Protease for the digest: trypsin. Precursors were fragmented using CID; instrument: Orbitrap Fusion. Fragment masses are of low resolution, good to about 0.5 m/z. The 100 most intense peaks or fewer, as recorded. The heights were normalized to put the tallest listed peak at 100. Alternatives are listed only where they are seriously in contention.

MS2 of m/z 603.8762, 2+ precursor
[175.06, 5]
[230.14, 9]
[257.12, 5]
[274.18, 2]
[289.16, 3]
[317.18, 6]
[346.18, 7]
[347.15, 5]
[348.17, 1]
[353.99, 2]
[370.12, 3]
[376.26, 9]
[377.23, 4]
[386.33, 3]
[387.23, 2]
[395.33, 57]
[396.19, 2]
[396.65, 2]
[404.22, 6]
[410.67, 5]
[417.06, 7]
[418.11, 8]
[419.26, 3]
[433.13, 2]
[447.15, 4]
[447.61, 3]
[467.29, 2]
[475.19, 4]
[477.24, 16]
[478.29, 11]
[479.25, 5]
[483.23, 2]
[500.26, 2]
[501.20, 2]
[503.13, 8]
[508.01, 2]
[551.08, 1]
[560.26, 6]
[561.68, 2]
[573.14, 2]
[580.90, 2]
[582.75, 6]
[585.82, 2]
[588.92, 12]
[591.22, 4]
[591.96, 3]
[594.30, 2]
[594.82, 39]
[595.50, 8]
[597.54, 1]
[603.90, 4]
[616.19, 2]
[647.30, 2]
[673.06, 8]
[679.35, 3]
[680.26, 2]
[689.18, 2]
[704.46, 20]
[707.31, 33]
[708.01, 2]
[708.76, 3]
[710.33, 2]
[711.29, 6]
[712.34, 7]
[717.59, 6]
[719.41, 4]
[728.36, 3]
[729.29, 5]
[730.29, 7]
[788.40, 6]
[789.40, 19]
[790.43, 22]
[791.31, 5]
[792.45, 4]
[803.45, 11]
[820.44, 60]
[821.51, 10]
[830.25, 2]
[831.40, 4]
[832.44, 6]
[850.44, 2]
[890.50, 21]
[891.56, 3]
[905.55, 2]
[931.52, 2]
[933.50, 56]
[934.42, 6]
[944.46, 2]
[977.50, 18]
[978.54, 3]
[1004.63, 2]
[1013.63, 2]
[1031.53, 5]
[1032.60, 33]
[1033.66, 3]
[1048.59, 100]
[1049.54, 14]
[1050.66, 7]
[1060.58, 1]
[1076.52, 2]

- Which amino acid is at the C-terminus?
  R, that is, arginine.

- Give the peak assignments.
  175.06 -> y1 +R; 274.18 -> y2 +V; 500.26 -> y4 +LI; 704.46 -> y6 +GF; 803.45 -> y7 +V; 890.50 -> y8 +S; 317.18 -> b1 +[TMT6plex]-S; 404.22 -> b2 +S; 503.13 -> b3 +V; 560.26 -> b4 +G; 707.31 -> b5 +F; 820.44 -> b6 +L; 933.50 -> b7 +I; 1032.60 -> b8 +V; 257.12 -> y2-NH3; 289.16 -> a1; 376.26 -> a2; 475.19 -> a3; 679.35 -> a5; 905.55 -> a7; 594.82 -> parent-H2O²⁺; 821.51 -> b6 M+1; 891.56 -> y8 M+1; 934.42 -> b7 M+1; 1033.66 -> b8 M+1

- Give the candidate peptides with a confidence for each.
  [TMT6plex]-SSVGFLIVR 99%